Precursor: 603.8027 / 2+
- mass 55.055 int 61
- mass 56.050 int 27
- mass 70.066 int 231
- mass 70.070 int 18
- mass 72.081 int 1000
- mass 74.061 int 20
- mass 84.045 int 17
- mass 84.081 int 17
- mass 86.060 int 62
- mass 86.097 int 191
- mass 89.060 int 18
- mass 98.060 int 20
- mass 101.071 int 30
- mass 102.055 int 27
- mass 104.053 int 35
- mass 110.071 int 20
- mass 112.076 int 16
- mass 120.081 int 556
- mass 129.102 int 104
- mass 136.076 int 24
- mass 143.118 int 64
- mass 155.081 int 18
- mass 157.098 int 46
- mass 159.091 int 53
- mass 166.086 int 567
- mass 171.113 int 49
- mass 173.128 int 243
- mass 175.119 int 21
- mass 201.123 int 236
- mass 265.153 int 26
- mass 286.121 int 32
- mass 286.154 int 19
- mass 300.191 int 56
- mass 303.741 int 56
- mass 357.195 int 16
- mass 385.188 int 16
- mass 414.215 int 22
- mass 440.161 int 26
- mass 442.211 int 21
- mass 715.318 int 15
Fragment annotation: [(166.086, "y1"), (265.153, "y2"), (201.123, "b2"), (300.191, "b3"), (74.061, "a1"), (173.128, "a2"), (129.102, "GV-CO internal"), (155.081, "GP internal"), (157.098, "GV internal"), (286.121, "GPM internal"), (286.154, "VW internal"), (385.188, "PMGV internal"), (70.066, "imm P"), (72.081, "imm V"), (104.053, "imm M"), (120.081, "imm F"), (159.091, "imm W")]
Possible sequences:
1. TVVWNGPMGVF, probability 25%
2. none of these, probability 75%

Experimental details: The sample originates from Fructobacillus tropaeoli. Cell-free extract separated by SEC (Superdex 200) with ICP-MS detection of Se; main peak collected, reduced (DTT), alkylated (iodoacetamide), trypsin digested on filter; nanoLC C18 90 min gradient, Q Exactive HF MS/MS. Recorded for this sample: strain: CRL 2034; material: cell-free extract; medium: MRSf; time: 24 h growth; extract: size-exclusion chromatography selenium peak fraction, trypsin digest. Proteins were digested with trypsin. Which instrument and fragmentation? Q Exactive HF and HCD.